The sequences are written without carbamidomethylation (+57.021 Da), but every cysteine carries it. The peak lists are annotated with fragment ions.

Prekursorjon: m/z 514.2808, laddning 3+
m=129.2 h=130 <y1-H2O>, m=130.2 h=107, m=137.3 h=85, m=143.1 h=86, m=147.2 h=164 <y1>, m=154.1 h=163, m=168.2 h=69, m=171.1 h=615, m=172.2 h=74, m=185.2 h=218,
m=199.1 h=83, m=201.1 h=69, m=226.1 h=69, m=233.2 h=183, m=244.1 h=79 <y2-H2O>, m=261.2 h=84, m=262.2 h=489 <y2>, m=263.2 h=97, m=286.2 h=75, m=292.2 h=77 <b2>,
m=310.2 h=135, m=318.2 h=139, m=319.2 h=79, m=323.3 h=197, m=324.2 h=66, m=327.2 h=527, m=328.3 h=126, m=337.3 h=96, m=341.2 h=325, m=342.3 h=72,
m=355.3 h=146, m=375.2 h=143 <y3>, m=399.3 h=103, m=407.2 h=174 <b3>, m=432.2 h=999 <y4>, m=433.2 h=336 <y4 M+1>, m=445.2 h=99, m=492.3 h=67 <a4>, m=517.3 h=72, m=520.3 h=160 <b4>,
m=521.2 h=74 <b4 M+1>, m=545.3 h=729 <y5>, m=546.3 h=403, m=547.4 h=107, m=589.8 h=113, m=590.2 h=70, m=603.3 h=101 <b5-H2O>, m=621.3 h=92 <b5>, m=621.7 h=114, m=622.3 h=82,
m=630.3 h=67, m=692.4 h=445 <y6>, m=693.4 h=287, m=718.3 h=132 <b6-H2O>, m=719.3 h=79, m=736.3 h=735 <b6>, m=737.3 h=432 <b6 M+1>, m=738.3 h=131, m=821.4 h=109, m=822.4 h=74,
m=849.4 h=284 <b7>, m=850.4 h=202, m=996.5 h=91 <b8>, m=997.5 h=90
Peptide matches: {"KYDLTDLFLGLDK": 0.99}
Modifications: none
Calculated monoisotopic mass: 1539.8185 Da
Share of listed intensity explained: 49%
Cleavages seen: 11 of 12
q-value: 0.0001
From protein: Squalene-hopene cyclase (Tery_0727, Q118B5)
Taxon: Trichodesmium erythraeum
Precursor neutral mass: 1539.821 Da

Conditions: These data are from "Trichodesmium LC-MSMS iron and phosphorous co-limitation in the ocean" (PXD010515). Sample species: Trichodesmium erythraeum IMS101. Trichodesmium erythraeum IMS101 was grown under replete, iron-limited, phosphorus-limited and Fe/P co-limited conditions. Cell lines had been selected under 380 or 750 ppm CO2 for about 7 years. The study compares label-free proteomes across nutrient and CO2 treatments with three biological replicates each. Conditions of this sample: strain: IMS101. Enzyme used for proteolysis: trypsin. Acquired on Orbitrap Fusion. Fragment masses are of low resolution, good to about 0.5 m/z.